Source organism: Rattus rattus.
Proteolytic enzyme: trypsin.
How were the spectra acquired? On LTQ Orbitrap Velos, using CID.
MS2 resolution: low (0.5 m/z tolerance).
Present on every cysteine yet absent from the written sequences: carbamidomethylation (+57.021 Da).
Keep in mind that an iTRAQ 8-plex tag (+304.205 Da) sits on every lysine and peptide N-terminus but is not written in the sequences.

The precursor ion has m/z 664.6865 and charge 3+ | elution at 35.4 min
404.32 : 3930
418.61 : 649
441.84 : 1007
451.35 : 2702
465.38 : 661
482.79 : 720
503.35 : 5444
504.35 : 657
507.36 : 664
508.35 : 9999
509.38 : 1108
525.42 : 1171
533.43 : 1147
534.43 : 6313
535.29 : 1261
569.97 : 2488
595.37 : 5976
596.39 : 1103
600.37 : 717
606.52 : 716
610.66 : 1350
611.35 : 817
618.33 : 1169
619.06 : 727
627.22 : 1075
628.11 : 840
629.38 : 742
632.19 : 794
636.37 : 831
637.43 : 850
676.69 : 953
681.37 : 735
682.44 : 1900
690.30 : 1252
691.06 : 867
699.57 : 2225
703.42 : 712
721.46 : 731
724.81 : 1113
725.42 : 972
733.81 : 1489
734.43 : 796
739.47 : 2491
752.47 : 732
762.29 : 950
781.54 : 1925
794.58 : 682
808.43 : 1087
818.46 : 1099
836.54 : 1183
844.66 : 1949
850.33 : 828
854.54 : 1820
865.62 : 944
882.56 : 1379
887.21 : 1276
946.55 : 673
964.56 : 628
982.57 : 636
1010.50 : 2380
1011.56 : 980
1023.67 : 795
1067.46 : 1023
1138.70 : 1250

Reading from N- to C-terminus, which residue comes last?
Lysine (K).

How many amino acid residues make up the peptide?
Length: 14 residues.

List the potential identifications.
VVYDTQGADGSSGK (prob. 99%)

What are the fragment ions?
404.32 [b1]; 451.35 [y1]; 482.79 [y8-H2O^2]; 503.35 [b2]; 504.35 [b2 iso1]; 508.35 [y2]; 509.38 [y2 iso1]; 525.42 [b7-H2O^2]; 534.43 [b7^2]; 569.97 [b8^2]; 595.37 [y3]; 596.39 [y3 iso1]; 606.52 [y10^2]; 618.33 [b9-H2O^2]; 682.44 [y4]; 699.57 [b11^2]; 721.46 [y5-H2O]; 739.47 [y5]; 781.54 [b4]; 854.54 [y6 or a5]; 882.56 [b5]; 964.56 [y8-H2O]; 982.57 [y8]; 1010.50 [b6]; 1011.56 [b6 iso1]; 1138.70 [b8]

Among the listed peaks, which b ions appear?
b1, b2, b4, b5, b6, b7, b8 and b11.

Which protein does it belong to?
Ras-related protein Rab-27B (Rab27b, Q99P74, Rattus norvegicus), residues 51 to 64.